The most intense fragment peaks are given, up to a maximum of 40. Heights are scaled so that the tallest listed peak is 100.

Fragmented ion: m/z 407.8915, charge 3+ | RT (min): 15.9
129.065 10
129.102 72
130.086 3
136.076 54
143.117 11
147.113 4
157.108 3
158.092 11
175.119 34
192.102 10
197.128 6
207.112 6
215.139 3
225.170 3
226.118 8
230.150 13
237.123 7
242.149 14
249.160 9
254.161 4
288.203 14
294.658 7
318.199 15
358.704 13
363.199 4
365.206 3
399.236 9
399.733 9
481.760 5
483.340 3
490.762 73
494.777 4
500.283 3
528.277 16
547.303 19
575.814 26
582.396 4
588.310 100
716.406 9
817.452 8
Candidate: AGLYTKPQTSR [confident, 99%]
PTMs: none
Formula: C53H88N16O17
Mass error: +1.1 ppm
Matched intensity: 66%
Protein: Small ribosomal subunit protein eS24 (rps24, Q75K27)
Order taken from the database: P7-Q8, T9-S10
Fragment assignments: b2 at 129.065 | Y immonium at 136.076 | y1-H2O at 157.108 | y1-NH3 at 158.092 | y1 at 175.119 | internal-PQ at 226.118 | internal-TK at 230.150 | b3 at 242.149 | y5 2+ at 294.658 | y6 2+ at 358.704 | y3 at 363.199 | y9 3+ at 365.206 | y8-H2O 2+ at 481.760 | y8 2+ at 490.762 | y9 2+ at 547.303 | y10 2+ at 575.814 | y5 at 588.310 | y6 at 716.406 | y7 at 817.452

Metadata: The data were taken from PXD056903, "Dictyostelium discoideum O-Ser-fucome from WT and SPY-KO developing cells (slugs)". organism=Dictyostelium discoideum. O-fucosylated proteins of Dictyostelium discoideum slugs were captured by immunoprecipitation with anti-O-Ser-fucose antibodies. Wild-type AX3 was compared with a spy knockout lacking the O-fucosyltransferase, using three biological replicates with three technical replicates each. The sample: strain: AX3; genotype: wild type; treatment: immunoprecipitation with anti-O-Ser-fucose antibody; extract: anti-FOS immunoprecipitate. The proteins underwent trypsin digestion. Fragmentation was carried out by HCD, with Q Exactive Plus as the instrument.